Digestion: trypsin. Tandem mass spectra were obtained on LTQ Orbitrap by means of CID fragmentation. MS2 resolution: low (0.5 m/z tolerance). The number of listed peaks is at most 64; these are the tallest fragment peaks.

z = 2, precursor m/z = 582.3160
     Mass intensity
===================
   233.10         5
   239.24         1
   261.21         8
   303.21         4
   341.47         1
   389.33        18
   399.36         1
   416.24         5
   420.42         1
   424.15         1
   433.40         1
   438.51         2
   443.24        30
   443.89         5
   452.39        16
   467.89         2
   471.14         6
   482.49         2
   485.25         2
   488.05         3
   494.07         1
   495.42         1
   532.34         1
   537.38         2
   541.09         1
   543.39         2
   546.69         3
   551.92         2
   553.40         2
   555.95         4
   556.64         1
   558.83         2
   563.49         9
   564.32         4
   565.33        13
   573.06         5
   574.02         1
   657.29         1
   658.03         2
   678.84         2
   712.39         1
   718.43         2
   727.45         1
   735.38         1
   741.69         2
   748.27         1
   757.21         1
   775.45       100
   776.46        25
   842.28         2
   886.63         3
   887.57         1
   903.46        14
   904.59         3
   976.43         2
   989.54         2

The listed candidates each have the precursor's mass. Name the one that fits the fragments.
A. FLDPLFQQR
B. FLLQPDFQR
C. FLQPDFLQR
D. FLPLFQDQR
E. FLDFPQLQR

Which one? C, FLQPDFLQR. Count of matched b and y ions: 5 for A, 6 for B, 11 for C, 7 for D and 7 for E.

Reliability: 0.99
Peaks accounted for:
y2	303.21
y3	416.24
y4	563.49
y6	775.45
y7	903.46
y7^2	452.39
b2	261.21
b3	389.33
b8	989.54
y7-H2O^2	443.24
a2	233.10
y4 isotope	564.32
y6 isotope	776.46
y7 isotope	904.59